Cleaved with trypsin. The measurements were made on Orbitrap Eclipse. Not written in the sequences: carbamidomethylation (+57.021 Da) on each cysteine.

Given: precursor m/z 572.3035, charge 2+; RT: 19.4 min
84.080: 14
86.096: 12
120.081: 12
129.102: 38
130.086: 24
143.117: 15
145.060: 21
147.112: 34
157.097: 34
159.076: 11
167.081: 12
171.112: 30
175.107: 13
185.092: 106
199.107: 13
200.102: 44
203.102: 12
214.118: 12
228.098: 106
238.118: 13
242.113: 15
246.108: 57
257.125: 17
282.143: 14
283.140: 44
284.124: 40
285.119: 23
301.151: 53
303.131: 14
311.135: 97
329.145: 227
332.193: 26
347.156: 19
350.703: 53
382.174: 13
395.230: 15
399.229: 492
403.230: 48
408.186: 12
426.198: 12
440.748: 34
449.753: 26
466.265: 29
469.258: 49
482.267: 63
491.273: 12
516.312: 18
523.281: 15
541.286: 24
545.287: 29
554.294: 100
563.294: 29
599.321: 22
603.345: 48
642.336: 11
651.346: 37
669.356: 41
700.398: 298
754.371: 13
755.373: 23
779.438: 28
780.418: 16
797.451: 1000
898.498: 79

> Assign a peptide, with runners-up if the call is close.
SGTTPPSIAGQK (near certain)

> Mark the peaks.
147.112: y1
332.193: y3
403.230: y4
516.312: y5
603.345: y6
700.398: y7
350.703: y7^2
797.451: y8
399.229: y8^2
898.498: y9
449.753: y9^2
145.060: b2
246.108: b3
347.156: b4
129.102: y1-18
130.086: y1-17
779.438: y8-18
780.418: y8-17
440.748: y9-18^2
491.273: y10-18^2
228.098: b3-18
329.145: b4-18
426.198: b5-18
563.294: precursor-18^2
157.097: int PS-28
159.076: int GT
167.081: int PS-18
171.112: int TP-28
175.107: int TT-28
185.092: int PS
199.107: int TP
203.102: int TT
257.125: int AGQ
282.143: int PPS
395.230: int PPSI
466.265: int PPSIA
554.294: int PSIAGQ
84.080: imm(K-17)
86.096: imm(L/I)

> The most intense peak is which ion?
Ion y8 is the peak at m/z 797.451: the last 8 residues (PPSIAGQK), charge 1+.

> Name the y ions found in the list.
y1, y3, y4, y5, y6, y7, y8 and y9.

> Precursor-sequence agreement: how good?
Error -0.6 ppm vs. calculated m/z 572.3039.

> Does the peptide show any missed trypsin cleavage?
None.